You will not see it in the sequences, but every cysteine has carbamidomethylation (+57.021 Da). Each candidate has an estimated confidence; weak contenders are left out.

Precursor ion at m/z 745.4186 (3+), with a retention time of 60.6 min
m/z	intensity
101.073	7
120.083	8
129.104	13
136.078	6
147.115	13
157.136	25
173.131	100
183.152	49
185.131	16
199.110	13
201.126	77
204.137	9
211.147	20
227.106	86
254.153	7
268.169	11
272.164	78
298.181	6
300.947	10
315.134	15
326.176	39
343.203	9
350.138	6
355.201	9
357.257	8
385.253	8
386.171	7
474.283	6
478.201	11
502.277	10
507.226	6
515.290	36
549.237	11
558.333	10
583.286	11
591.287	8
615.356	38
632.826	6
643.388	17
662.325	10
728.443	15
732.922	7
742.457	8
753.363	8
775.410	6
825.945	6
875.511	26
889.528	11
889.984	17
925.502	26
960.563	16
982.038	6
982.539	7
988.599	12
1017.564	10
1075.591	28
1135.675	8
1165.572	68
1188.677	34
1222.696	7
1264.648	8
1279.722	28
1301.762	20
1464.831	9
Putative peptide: TVAIAGADAYIIDAFVKPAAEK, 99%
Monoisotopic mass: 2233.1994 Da
Backbone bonds with an ion: 15 of 21
Protein: Phosphotransacetylase (BTBSAS_100103, A0A291BVQ7)
Protein's organism: Brochothrix thermosphacta
Fragment matches: 147.115 y1 +K; 515.290 y5; 643.388 y6 +K; 742.457 y7 +V; 889.528 y8 +F; 960.563 y9 +A; 1075.591 y10 +D; 1188.677 y11 +I; 1301.762 y12 +I; 1464.831 y13 +Y; 732.922 y13++; 825.945 y15++ +DA; 889.984 y17++ +GA; 925.502 y18++ +A; 982.038 y19++ +I; 1017.564 y20++ +A; 201.126 b2 +TV; 272.164 b3 +A; 385.253 b4 +I; 129.104 y1-H2O; 254.153 b3-H2O; 173.131 a2; 357.257 a4; 157.136 internal AI-CO; 185.131 internal AI; 315.134 internal AGAD; 350.138 internal DAY; 120.083 imm. F; 136.078 imm. Y; 982.539 y19++ isotope

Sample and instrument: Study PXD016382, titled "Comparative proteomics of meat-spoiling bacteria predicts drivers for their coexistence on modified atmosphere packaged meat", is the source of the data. The sample: material: bacterial cells; medium: meat simulation medium; time: exponential growth phase. Enzyme used for proteolysis: trypsin. Acquired on Q Exactive HF-X with HCD.